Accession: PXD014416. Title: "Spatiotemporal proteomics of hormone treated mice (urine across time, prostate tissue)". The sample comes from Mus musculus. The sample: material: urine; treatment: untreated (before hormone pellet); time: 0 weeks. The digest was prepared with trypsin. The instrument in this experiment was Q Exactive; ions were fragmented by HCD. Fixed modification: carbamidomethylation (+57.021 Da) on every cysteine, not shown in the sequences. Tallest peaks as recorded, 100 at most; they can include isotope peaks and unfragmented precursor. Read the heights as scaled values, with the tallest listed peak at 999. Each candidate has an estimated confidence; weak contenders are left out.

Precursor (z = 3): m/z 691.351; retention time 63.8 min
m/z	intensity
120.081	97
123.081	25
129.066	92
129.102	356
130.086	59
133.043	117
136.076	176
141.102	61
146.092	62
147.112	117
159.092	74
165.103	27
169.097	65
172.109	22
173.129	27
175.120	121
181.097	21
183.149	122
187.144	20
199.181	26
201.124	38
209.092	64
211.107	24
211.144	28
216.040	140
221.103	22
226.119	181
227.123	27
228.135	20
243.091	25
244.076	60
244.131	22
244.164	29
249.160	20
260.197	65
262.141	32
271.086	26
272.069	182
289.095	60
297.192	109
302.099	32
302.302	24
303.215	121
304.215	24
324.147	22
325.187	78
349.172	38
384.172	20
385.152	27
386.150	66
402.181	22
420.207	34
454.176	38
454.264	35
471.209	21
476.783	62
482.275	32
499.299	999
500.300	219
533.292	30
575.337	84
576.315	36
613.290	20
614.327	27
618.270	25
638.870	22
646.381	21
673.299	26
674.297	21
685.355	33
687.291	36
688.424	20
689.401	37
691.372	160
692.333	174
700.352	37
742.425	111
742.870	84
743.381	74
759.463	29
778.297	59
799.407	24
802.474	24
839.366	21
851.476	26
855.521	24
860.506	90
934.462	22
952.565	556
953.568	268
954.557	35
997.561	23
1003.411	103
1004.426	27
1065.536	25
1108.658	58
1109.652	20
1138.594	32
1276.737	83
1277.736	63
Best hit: QCLSFCPAGVPIKDPNIR
ID confidence: confident
Elemental formula: C90H146N26O26S2 | Theoretical neutral mass: 2071.0343 Da | Matched intensity: 58% | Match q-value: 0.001 | From protein: Lymphocyte antigen 6C2 (Ly6c2, P0CW03) | Position in protein: 73-90 | Observed mass: 2071.031 Da | Residues the ladder does not order: Q1-C2, S4-C6, P7-A8, G9-V10, P15-I17
Ions assigned:
ion	m/z
y(4)+	499.299
y(8)+	952.565
y(8)+ isotope	953.568
y(4)+ isotope	500.300
b(2)-NH3+	272.069
int PAG	226.119
int PI-CO	183.149
y(1)+	175.120
Imm-C(cam)	133.043
y(6)+	742.425
b(9)-H2O+	1003.411
Imm-F	120.081
int AG	129.066
y(12)+	1276.737
int PNI	325.187
int CPAG	386.150
int PA	169.097
y(12)+ isotope	1277.736
y(8)++	476.783
int PA-CO	141.102
b(2)+	289.095
b(6)-H2O+	778.297
y(10)+	1108.658
int LS	201.124
int PIKD	454.264
parent-H2O+++	685.355
y(4)-NH3+	482.275
int PI	211.144
int LS-CO	173.129
y(5)+	614.327
b(3)-NH3+	385.152
int PAG isotope	227.123
b(2)-H2O+	271.086
b(5)-H2O+	618.270
y(7)+	855.521
b(3)+	402.181
y(12)++	638.870
int KD	244.131
b(4)-H2O+	471.209
int NI	228.135
b(3)-H2O+	384.172